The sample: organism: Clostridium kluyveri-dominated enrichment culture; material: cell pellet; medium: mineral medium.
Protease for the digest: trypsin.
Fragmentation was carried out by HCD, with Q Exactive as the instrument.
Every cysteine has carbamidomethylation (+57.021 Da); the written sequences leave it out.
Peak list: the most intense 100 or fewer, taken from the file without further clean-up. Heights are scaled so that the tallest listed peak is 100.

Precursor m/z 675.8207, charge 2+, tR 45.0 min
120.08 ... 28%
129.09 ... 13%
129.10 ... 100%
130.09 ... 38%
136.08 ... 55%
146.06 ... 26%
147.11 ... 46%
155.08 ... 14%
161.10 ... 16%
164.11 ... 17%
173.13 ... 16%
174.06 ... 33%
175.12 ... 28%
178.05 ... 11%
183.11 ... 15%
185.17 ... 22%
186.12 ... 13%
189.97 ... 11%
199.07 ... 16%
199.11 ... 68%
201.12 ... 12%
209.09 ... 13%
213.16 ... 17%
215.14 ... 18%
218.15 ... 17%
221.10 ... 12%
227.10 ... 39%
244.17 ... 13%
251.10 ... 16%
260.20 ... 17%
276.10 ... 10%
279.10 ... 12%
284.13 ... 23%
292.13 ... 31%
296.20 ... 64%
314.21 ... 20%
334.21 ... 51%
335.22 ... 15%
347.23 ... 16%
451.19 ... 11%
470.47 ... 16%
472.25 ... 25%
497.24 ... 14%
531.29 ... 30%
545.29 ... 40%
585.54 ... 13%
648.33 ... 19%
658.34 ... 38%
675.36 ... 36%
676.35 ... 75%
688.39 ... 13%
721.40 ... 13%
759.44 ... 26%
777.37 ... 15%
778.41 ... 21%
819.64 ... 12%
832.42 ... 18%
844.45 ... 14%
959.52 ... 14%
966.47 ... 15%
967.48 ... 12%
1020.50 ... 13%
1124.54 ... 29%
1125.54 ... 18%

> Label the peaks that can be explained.
y1	147.11
y2	260.20
y3	347.23
y7	721.40
y8	778.41
y10	966.47
y12	1124.54
b2	227.10
b3	284.13
y1-H2O	129.10
y1-NH3	130.09
b2-H2O	209.09
a2	199.11
Imm-Y	136.08
y10 iso1	967.48
y12 iso1	1125.54

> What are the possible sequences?
1. PEGTGMGGPGYSIK, very high

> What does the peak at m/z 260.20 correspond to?
m/z 260.20 = y2; the last 2 residues (IK), charge 1+.

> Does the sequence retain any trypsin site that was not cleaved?
No missed sites.

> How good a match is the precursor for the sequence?
The mass error is -1.3 ppm, as the calculated m/z is 675.8216.

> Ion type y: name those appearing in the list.
y1, y2, y3, y7, y8, y10 and y12.